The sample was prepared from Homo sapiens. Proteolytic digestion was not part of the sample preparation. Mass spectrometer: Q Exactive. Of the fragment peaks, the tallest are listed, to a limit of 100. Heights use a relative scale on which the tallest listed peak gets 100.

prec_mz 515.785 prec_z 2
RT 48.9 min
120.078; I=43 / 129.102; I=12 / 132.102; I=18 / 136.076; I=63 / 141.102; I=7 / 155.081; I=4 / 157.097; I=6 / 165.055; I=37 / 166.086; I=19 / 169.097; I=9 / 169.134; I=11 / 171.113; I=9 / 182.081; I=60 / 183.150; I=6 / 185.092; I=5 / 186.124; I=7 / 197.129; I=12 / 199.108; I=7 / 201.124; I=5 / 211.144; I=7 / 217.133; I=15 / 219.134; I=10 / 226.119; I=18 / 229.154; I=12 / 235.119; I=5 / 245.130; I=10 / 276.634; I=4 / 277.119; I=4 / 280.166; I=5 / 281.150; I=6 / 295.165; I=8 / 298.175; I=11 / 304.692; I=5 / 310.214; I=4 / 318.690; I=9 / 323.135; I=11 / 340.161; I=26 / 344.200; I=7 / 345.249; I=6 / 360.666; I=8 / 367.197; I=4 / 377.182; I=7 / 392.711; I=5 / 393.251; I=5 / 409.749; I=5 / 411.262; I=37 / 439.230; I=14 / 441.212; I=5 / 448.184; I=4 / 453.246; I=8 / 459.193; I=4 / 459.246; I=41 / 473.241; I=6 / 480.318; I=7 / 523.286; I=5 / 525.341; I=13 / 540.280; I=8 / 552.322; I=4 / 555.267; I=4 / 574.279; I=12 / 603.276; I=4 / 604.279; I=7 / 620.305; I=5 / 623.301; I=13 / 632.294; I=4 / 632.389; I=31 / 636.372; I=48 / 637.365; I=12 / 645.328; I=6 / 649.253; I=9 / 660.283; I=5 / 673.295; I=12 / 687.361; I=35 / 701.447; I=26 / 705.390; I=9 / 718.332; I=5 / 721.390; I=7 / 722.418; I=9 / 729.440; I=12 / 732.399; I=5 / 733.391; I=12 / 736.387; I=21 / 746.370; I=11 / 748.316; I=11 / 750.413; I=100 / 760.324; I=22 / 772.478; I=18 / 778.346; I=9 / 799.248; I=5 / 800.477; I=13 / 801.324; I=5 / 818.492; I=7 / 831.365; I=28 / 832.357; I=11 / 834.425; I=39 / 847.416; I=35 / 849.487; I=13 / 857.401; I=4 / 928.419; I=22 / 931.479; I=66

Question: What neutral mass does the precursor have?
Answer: The neutral mass is 1029.555 Da, from (m/z − 1.00728) × 2.

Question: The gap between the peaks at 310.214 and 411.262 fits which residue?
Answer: Gap of 101.048 observed, consistent with residue mass 101.048 for threonine (T).

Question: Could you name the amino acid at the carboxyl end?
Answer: Tyrosine, Y.

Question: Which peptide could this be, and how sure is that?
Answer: IPVTPQNVY, almost certain, 98%

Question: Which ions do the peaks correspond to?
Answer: 136.076 (imm(Y)), 182.081 (y1), 183.150 (a2), 211.144 (b2), 280.166 (internal-PVT-H2O), 281.150 (y2), 298.175 (internal-PVT), 310.214 (b3), 340.161 (internal-PQN), 377.182 (y3-H2O), 393.251 (b4-H2O), 411.262 (b4), 439.230 (internal-PQNV), 441.212 (internal-TPQN), 523.286 (internal-PVTPQ), 603.276 (y5-NH3), 620.305 (y5), 636.372 (b6), 722.418 (a7), 732.399 (b7-H2O), 733.391 (b7-NH3), 750.413 (b7), 849.487 (b8)

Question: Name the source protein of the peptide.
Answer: E3 ubiquitin-protein ligase UBR5 (UBR5, O95071), residues 2624 to 2632.

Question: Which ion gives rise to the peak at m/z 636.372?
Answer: Identity of m/z 636.372: b6 - the first 6 residues (IPVTPQ), charge 1+.

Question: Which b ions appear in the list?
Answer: b2, b3, b4, b6, b7 and b8.